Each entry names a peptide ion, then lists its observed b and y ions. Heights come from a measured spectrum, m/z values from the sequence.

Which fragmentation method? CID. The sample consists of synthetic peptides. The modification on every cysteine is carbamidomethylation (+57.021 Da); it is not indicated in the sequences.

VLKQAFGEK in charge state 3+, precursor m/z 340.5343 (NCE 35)
147.113	3	y1
213.160	16	b2
235.160	1	b4 2+
240.626	8	y4 2+
270.679	7	b5 2+
276.155	3	y2
333.177	30	y3
404.222	100	y7 2+
437.245	2	b8 2+
460.764	94	y8 2+
469.313	2	b4
480.245	12	y4
540.350	4	b5
551.282	3	y5
679.341	4	y6

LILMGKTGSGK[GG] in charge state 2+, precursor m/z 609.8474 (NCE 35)
227.175	20	b2
261.156	26	y1
318.177	4	y2
340.259	20	b3
374.701	2	y7 2+
405.209	2	y3
440.221	5	y8 2+
462.231	3	y4
471.300	6	b4
479.773	3	b10 2+
496.763	100	y9 2+
528.321	3	b5
553.305	22	y10 2+
563.278	11	y5
656.416	3	b6
691.373	7	y6
748.395	60	y7
757.464	3	b7
814.486	3	b8
879.435	39	y8
901.518	4	b9
958.539	6	b10
992.519	36	y9

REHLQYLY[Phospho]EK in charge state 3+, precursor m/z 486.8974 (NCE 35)
147.113	3	y1
212.109	4	b3 2+
260.096	5	y3 2+
268.651	14	b4 2+
276.155	4	y2
286.151	6	b2
316.638	3	y4 2+
332.680	100	b5 2+
398.170	10	y5 2+
414.212	50	b6 2+
423.210	76	b3
462.199	9	y6 2+
470.754	14	b7 2+
519.185	57	y3
536.294	46	b4
587.271	3	y8 2+
592.268	25	b8 2+
632.269	39	y4
651.792	3	y9 2+
656.790	18	b9 2+
664.353	25	b5
795.332	87	y5
827.416	8	b6
940.500	5	b7
1036.475	1	y7

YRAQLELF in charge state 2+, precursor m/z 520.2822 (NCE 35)
166.086	32	y1
260.137	2	b4 2+
279.170	35	y2
320.172	6	b2
381.201	3	b6 2+
391.209	3	b3
408.213	9	y3
437.743	100	b7 2+
438.751	1	y7 2+
632.352	23	b5
720.393	6	y6
761.394	54	b6
874.478	88	b7
876.494	2	y7

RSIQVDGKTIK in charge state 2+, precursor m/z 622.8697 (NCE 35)
244.140	1	b2
260.197	6	y2
357.224	3	b3
361.245	12	y3
442.751	4	b8 2+
485.283	11	b4
489.340	2	y4
493.275	26	b9 2+
501.303	1	y9 2+
544.819	1	y10 2+
546.361	56	y5
549.817	38	b10 2+
584.352	20	b5
661.388	3	y6
699.378	100	b6
756.400	11	b7
760.456	2	y7
884.495	57	b8
888.515	2	y8
985.543	10	b9
1001.599	2	y9
1088.631	4	y10
1098.627	19	b10